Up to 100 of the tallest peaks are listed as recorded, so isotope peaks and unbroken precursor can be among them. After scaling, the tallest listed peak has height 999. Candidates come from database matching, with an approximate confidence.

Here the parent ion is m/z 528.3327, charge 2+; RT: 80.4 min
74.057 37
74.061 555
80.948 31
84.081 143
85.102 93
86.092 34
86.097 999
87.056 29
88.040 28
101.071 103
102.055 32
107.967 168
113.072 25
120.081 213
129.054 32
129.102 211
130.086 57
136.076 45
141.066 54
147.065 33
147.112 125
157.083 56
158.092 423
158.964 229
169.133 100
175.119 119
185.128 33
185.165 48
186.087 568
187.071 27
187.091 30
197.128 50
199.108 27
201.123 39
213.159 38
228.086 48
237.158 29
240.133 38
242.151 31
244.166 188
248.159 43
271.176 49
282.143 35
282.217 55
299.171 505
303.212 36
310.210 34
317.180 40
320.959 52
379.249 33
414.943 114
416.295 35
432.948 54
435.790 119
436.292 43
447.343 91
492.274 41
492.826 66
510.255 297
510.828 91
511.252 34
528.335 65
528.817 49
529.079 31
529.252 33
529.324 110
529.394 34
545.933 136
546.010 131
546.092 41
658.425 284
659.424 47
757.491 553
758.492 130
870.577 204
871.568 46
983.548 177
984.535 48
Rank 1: NAIVEILKR
How sure: 99%
Other possibilities: none
Chemical formula: C47H86N14O13
Monoisotopic mass: 1054.6499 Da
Precursor error: +0.9 ppm
Explained intensity: 53%
Cleavages seen: 6 of 8
Precursor neutral mass: 1054.651 Da
Residues whose order the peaks leave open: N1-A2, E5-I6
Identified fragments: 84.081 = imm K-NH3, 86.097 = imm L/I, 87.056 = a1, 102.055 = imm E, 158.092 = a2, 175.119 = y1, 185.128 = int(AI), 185.165 = int(IV-CO), 186.087 = b2, 187.091 = b2+i, 213.159 = int(IV), 271.176 = a3, 282.143 = b3-NH3, 299.171 = b3, 303.212 = y2, 379.249 = y6^2, 416.295 = y3, 435.790 = y7^2, 436.292 = y7^2+i, 510.255 = b5-NH3, 528.335 = p^2, 658.425 = y5, 659.424 = y5+i, 757.491 = y6, 758.492 = y6+i, 870.577 = y7

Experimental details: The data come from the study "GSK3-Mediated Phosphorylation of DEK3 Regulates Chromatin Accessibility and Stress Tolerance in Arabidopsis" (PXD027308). organism=Arabidopsis thaliana. Recorded for this sample: material: seedling nuclei; time: 10 days old; genotype: DEK3 T313A-GFP (phospho-null); treatment: GFP immunoprecipitation; extract: anti-GFP pull-down of cross-linked nuclear extract. Digestion: trypsin. Fragmentation was carried out by HCD, with Q Exactive as the instrument.